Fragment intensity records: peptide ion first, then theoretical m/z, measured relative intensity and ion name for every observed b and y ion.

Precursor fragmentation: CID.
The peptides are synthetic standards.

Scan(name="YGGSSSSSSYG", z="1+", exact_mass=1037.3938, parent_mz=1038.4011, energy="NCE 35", ions=[(365.146,82,"b4"),(500.199,61,"y5"),(587.231,285,"y6"),(626.242,245,"b7"),(674.263,632,"y7"),(713.274,61,"b8"),(761.295,204,"y8"),(800.306,428,"b9"),(818.316,856,"y9"),(875.338,245,"y10"),(963.369,999,"b10")])

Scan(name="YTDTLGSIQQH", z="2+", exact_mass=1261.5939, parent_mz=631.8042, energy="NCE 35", ions=[(265.118,50,"b2"),(284.135,20,"y2"),(380.145,70,"b3"),(412.194,80,"y3"),(481.193,100,"b4"),(499.749,30,"y9++"),(525.278,110,"y4"),(550.273,40,"y10++"),(594.277,350,"b5"),(612.310,180,"y5"),(651.298,100,"b6"),(669.331,999,"y6"),(738.330,30,"b7"),(782.416,160,"y7"),(851.415,60,"b8"),(883.463,80,"y8"),(979.473,20,"b9"),(998.490,170,"y9"),(1107.532,20,"b10")])

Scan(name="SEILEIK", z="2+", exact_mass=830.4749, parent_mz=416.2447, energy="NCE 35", ions=[(147.113,20,"y1"),(217.082,519,"b2"),(260.197,110,"y2"),(330.166,150,"b3"),(372.729,10,"y6++"),(389.239,80,"y3"),(443.250,40,"b4"),(502.324,260,"y4"),(572.293,60,"b5"),(615.408,999,"y5"),(685.377,30,"b6")])

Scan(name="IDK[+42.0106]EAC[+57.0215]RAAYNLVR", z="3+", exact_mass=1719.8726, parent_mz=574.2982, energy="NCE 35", ions=[(175.119,20,"y1"),(200.116,10,"b3++"),(229.118,100,"b2"),(274.187,40,"y2"),(300.155,30,"b5++"),(332.692,50,"y5++"),(368.211,10,"y6++"),(387.271,50,"y3"),(399.224,160,"b3"),(403.730,10,"y7++"),(458.221,80,"b7++"),(481.780,210,"y8++"),(493.740,120,"b8++"),(501.314,210,"y4"),(528.266,100,"b4"),(529.258,340,"b9++"),(561.795,320,"y9++"),(597.314,420,"y10++"),(599.304,30,"b5"),(610.790,40,"b10++"),(661.835,639,"y11++"),(664.378,450,"y5"),(667.812,40,"b11++"),(724.354,60,"b12++"),(735.415,100,"y6"),(746.888,899,"y12++"),(759.334,50,"b6"),(773.888,30,"b13++"),(804.402,999,"y13++"),(806.452,60,"y7"),(986.472,20,"b8"),(1057.510,40,"b9")])

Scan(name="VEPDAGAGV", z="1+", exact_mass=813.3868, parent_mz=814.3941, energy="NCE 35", ions=[(374.203,30,"y5"),(512.235,50,"b5"),(569.257,50,"b6"),(586.283,999,"y7"),(640.294,310,"b7"),(697.315,120,"b8"),(715.326,10,"y8")])

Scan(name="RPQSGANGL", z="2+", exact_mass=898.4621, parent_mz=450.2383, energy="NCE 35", ions=[(189.123,300,"y2"),(254.161,500,"b2"),(303.166,200,"y3"),(356.180,200,"b7++"),(374.203,100,"y4"),(382.220,300,"b3"),(384.691,999,"b8++"),(469.252,200,"b4"),(597.310,500,"b6"),(646.315,200,"y7"),(711.353,500,"b7"),(768.375,400,"b8")])

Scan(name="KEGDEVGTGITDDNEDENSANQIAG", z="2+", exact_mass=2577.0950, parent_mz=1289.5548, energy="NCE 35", ions=[(430.193,93,"b4"),(502.262,46,"y5"),(559.236,139,"b5"),(658.304,720,"b6"),(659.294,372,"b13++"),(660.331,163,"y7"),(715.326,163,"b7"),(716.315,93,"b14++"),(774.374,116,"y8"),(780.837,46,"b15++"),(816.373,255,"b8"),(838.350,46,"b16++"),(873.395,163,"b9"),(903.417,139,"y9"),(959.893,70,"b18++"),(986.479,999,"b10"),(1003.409,116,"b19++"),(1018.444,116,"y10"),(1038.927,70,"b20++"),(1087.527,627,"b11"),(1095.949,93,"b21++"),(1147.486,93,"y11"),(1159.978,139,"b22++"),(1202.554,557,"b12"),(1261.529,163,"y12")])

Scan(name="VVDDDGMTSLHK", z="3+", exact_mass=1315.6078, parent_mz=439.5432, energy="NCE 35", ions=[(199.144,359,"b2"),(387.202,77,"y7++"),(444.716,51,"y8++"),(484.288,26,"y4"),(559.743,999,"y10++"),(585.336,77,"y5"),(601.246,51,"b6"),(609.277,640,"y11++")])

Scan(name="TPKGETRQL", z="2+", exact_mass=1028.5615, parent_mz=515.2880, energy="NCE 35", ions=[(199.108,20,"b2"),(327.203,40,"b3"),(385.711,10,"b7++"),(416.262,999,"y3"),(449.741,50,"b8++"),(464.764,170,"y8++"),(646.352,30,"y5"),(703.373,330,"y6"),(770.416,10,"b7"),(831.468,70,"y7")])